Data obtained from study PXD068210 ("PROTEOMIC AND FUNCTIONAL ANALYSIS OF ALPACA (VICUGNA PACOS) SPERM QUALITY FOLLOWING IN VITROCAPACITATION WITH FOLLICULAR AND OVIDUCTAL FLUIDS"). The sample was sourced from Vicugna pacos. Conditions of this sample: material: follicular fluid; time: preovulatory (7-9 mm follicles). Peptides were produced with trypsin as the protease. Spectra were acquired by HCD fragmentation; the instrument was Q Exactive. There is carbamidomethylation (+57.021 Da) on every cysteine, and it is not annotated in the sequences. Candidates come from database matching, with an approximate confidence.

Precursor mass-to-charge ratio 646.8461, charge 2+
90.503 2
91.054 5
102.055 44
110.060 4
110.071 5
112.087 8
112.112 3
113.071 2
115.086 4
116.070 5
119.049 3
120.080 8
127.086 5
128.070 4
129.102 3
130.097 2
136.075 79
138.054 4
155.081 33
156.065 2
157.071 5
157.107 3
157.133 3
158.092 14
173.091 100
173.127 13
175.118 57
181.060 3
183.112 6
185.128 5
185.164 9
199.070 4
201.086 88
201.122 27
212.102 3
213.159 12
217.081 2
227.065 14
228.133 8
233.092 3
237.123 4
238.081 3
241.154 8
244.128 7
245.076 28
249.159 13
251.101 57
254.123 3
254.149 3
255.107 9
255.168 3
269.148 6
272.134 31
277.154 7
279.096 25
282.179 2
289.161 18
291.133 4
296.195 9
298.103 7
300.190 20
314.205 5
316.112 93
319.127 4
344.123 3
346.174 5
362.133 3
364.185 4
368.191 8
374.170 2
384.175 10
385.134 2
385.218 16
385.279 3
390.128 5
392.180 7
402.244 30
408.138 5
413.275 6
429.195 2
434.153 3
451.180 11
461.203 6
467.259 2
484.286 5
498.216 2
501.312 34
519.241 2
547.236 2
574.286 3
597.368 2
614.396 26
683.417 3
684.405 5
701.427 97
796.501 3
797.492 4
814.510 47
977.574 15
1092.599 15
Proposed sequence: AEDYLSLVLNR (confidence 99%)
Mass error: +0.3 ppm
Bonds covered: 9 of 10
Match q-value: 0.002
Source protein: Albumin (ALB, A0A6I9IHM8)
Location: 472-482
Protein's organism: Vicugna pacos
Measured neutral mass: 1291.678 Da
Cleavage: one end was not made by the enzyme
Fragment assignments:
* 102.06 = immonium E
* 112.09 = immonium R-NH3
* 136.08 = immonium Y
* 157.11 = y1-H2O
* 158.09 = y1-NH3
* 173.09 = a2
* 173.13 = LS-CO internal
* 175.12 = y1
* 183.11 = LS-H2O internal
* 185.16 = LV-CO internal
* 201.09 = b2
* 201.12 = LS internal
* 213.16 = LV internal
* 217.08 = ED-CO internal
* 227.07 = ED-H2O internal
* 228.13 = LN internal
* 245.08 = ED internal
* 249.16 = YL-CO internal
* 251.10 = DY-CO internal
* 272.13 = y2-NH3
* 277.15 = YL internal
* 279.10 = DY internal
* 282.18 = SLV-H2O internal
* 289.16 = y2
* 296.20 = LSL-H2O internal
* 298.10 = b3-H2O
* 300.19 = SLV internal
* 314.21 = LSL internal
* 316.11 = b3
* 346.17 = YLS-H2O internal
* 364.19 = YLS internal
* 385.22 = y3-NH3
* 390.13 = EDY-H2O internal
* 392.18 = DYL internal
* 402.24 = y3
* 408.14 = EDY internal
* 413.28 = LSLV internal
* 484.29 = y4-NH3
* 501.31 = y4
* 597.37 = y5-NH3
* 614.40 = y5
* 683.42 = y6-H2O
* 684.41 = y6-NH3
* 701.43 = y6
* 796.50 = y7-H2O
* 814.51 = y7
* 977.57 = y8
* 1092.60 = y9